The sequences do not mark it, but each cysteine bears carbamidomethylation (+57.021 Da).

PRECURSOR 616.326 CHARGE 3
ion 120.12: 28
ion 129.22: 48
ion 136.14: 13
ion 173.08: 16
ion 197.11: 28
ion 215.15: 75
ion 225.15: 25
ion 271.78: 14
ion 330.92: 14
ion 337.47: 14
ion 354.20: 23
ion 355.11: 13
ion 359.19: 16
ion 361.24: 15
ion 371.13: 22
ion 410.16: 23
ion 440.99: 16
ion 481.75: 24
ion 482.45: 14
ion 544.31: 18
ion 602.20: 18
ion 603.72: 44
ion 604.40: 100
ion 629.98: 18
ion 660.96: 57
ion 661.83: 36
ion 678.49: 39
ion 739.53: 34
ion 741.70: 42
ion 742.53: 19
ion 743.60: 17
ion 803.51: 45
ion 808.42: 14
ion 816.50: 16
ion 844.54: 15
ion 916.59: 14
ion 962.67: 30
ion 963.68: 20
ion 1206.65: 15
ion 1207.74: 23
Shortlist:
  EIGAGVNPFFHYLAVGR (prob. 90%)
Elemental formula: C87H127N23O22; Matched intensity: 41%; Bond coverage: 6 of 16; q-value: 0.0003
Ions assigned: a(2) 215.15; y(11)^2 660.96; y(10)^2 603.72; y(6) 678.49; y(8) 962.67; imm(F) 120.12; b(2)-H2O 225.15; y(8)^2 481.75; b(5)-H2O 410.16; b(4) 371.13; y(8) 13C 963.68; y(11)^3 440.99; y(10) 1206.65; b(15)^2 808.42; imm(Y) 136.14

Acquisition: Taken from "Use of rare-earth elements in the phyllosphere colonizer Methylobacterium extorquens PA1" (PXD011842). The sample comes from Methylorubrum extorquens PA1. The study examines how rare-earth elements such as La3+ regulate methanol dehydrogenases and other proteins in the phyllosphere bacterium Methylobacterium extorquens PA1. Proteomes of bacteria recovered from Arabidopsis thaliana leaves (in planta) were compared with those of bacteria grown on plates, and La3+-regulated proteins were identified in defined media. The digestion used trypsin. Spectra from Orbitrap Fusion, fragmentation method HCD. MS2 resolution: low (0.5 m/z tolerance).